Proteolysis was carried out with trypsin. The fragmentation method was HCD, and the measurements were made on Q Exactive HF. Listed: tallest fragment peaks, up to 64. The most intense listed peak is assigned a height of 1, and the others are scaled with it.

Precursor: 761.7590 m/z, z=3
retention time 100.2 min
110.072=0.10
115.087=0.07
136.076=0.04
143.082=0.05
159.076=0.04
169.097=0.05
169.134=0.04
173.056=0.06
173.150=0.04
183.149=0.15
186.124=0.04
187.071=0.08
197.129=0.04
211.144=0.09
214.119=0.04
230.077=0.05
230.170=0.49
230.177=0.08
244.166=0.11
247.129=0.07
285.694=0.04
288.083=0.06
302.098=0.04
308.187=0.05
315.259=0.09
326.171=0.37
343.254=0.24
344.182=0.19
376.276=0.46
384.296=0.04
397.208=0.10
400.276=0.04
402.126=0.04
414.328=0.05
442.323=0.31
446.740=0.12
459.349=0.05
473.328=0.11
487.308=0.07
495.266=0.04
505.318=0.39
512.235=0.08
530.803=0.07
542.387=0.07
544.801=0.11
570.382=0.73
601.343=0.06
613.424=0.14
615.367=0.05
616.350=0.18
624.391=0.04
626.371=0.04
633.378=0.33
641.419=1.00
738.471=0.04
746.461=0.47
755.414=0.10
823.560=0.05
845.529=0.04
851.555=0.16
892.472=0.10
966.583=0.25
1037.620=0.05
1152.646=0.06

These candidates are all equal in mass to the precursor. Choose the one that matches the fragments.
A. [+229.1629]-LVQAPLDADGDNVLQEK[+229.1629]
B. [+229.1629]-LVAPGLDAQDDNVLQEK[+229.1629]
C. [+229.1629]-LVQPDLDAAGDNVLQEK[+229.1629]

Answer A: [+229.1629]-LVQAPLDADGDNVLQEK[+229.1629]. Tally of matched b and y ions: 14 for A, 8 for B and 9 for C.

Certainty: 99%
Matched peaks: internal DA-CO = 159.076, internal AP = 169.097, internal DG = 173.056, internal PL-CO = 183.149, internal NV-CO = 186.124, internal DA = 187.071, internal PL = 211.144, internal NV = 214.119, internal DN = 230.077, intact tag = 230.170, internal DGD = 288.083, internal DAD = 302.098, y3-H2O++ = 308.187, a1 = 315.259, internal PLD = 326.171, b1 = 343.254, y1 = 376.276, internal APLD = 397.208, internal DGDN = 402.126, a2 = 414.328, b2 = 442.323, y2-H2O = 487.308, y2 = 505.318, internal PLDAD = 512.235, a3 = 542.387, b3 = 570.382, a4 = 613.424, y3-H2O = 615.367, y3-NH3 = 616.350, b4-NH3 = 624.391, y3 = 633.378, b4 = 641.419, b5 = 738.471, y4 = 746.461, a6 = 823.560, y5 = 845.529, b6 = 851.555, b7 = 966.583, b8 = 1037.620, b9 = 1152.646